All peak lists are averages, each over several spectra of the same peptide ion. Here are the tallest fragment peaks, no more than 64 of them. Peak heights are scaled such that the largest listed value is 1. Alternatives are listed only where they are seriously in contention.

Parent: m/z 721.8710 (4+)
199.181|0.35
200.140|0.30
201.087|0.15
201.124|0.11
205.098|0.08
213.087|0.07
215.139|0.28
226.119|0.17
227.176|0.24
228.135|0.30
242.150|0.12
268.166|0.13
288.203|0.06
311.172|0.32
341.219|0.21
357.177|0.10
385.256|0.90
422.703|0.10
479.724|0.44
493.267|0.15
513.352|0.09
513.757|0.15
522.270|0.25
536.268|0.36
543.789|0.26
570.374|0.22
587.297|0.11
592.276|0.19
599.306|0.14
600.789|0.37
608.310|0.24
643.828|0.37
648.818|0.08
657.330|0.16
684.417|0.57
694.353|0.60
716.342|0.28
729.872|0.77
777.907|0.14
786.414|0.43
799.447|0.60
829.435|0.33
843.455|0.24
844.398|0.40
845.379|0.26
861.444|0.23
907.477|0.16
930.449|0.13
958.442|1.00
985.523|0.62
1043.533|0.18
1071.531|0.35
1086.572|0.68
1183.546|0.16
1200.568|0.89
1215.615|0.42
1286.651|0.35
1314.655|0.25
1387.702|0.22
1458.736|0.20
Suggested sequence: IADRMEQNLELLATAETWDNGKPIR (confident)
Modifications: none
Molecular formula: C124H202N36O41S
Share of listed intensity explained: 82%
Backbone bonds with an ion: 19 of 24
Taxon: Escherichia coli
Order taken from the database: I1-M5, I24-R25
Peak labels: b8 958.442; y3 385.256; b10 1200.568; y13^2 729.872; y9 1086.572; y8 985.523; y7 799.447; y12^2 694.353; y6 684.417; b8^2 479.724; y14^2 786.414; y10 1215.615; b7 844.398; y11^2 643.828; b10^2 600.789; b9^2 536.268; b9 1071.531; y11 1286.651; LL-CO internal 199.181; NL internal 228.135; NL-CO internal 200.140; b6 716.342; y9^2 543.789; LL internal 227.176; y10^2 608.310; y5 570.374; y12 1387.702; y13 1458.736; b10-NH3^2 592.276; a9 1043.533; b11^2 657.330; y16^2 907.477; b10-NH3 1183.546; AE internal 201.087; y8^2 493.267; y14-NH3^2 777.907; y10-H2O^2 599.306; a8 930.449; b5 587.297; b7^2 422.703; NLE internal 357.177; y4 513.352; b11-NH3^2 648.818; y2 288.203

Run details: Sample organism: Escherichia coli. Fragment ions were generated by HCD.